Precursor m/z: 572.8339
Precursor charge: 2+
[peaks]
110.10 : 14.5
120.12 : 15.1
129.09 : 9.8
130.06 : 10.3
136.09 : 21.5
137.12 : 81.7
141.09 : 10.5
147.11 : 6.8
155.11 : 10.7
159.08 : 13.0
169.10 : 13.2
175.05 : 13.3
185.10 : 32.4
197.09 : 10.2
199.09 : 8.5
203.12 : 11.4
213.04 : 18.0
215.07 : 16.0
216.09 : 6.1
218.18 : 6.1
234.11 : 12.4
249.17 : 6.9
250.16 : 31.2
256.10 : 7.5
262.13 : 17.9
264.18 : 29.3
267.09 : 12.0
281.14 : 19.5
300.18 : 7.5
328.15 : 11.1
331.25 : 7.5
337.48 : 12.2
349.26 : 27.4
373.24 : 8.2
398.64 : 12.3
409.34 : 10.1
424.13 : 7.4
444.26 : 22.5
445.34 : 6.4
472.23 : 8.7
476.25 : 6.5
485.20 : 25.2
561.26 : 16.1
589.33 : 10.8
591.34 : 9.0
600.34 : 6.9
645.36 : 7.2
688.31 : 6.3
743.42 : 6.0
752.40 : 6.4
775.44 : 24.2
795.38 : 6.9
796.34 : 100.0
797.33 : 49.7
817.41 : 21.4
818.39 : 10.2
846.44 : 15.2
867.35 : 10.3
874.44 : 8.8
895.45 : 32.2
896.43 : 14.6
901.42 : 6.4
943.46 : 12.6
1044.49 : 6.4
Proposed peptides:
* IK[+8.0142]VPVDWNR[+10.0083] (prob. 99%)
Modifications: a heavy SILAC label on K2 and a heavy SILAC label on R9 | Calculated mass: 1143.6519 Da | Precursor mass error: +1.1 ppm | Explained intensity: 39% | From protein: Plastin-2 (LCP1, P13796) | Precursor neutral mass: 1143.653 Da | Residues the ladder does not order: I1-K2, P4-V5
What each peak is: y1 (185.10) | y3 (485.20) | y4 (600.34) | y6 (796.34) | y6++ (398.64) | y7 (895.45) | b2 (250.16) | b3 (349.26) | b7 (846.44) | y2-H2O (281.14) | b3-H2O (331.25) | b8-NH3 (943.46) | imm. W (159.08) | y6 isotope (797.33) | y7 isotope (896.43)

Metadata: Species sampled: Homo sapiens. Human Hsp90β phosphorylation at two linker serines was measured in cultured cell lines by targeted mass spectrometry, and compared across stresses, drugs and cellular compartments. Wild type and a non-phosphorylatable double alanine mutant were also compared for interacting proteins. Recorded on Orbitrap Fusion. Fragments were measured at unit resolution, so match them within 0.5 m/z.